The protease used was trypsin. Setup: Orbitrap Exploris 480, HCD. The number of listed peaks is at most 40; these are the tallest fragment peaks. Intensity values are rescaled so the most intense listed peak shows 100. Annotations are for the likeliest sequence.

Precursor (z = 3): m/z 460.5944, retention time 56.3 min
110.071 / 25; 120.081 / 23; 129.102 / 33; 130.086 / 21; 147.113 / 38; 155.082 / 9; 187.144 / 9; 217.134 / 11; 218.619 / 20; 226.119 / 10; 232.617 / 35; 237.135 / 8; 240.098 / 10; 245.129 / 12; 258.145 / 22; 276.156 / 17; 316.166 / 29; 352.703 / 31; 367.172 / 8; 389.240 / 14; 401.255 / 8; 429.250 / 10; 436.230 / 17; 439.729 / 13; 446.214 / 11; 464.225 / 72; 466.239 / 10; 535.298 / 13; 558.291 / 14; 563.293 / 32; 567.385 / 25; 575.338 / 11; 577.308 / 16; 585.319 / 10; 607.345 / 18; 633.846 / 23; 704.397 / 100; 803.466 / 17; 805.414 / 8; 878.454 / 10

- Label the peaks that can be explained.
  {"147.113": "y1 +K", "276.156": "y2 +E", "389.240": "y3 +L", "607.345": "y5 +FA", "704.397": "y6 +P", "352.703": "y6^2+", "803.466": "y7 +V", "585.319": "y11^2+", "633.846": "y12^2+ +P", "577.308": "b6", "129.102": "y1-18", "130.086": "y1-17", "258.145": "y2-18", "155.082": "internal-PG", "217.134": "internal-PF-28", "226.119": "internal-PGA", "237.135": "internal-HV", "245.129": "internal-PF", "316.166": "internal-PFA", "367.172": "internal-GATH", "429.250": "internal-PFAL", "464.225": "internal-PGATH", "558.291": "internal-PFALE", "563.293": "internal-PGATHV", "110.071": "immonium H", "120.081": "immonium F"}

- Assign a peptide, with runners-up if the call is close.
  IPGATHVPFALEK (secure)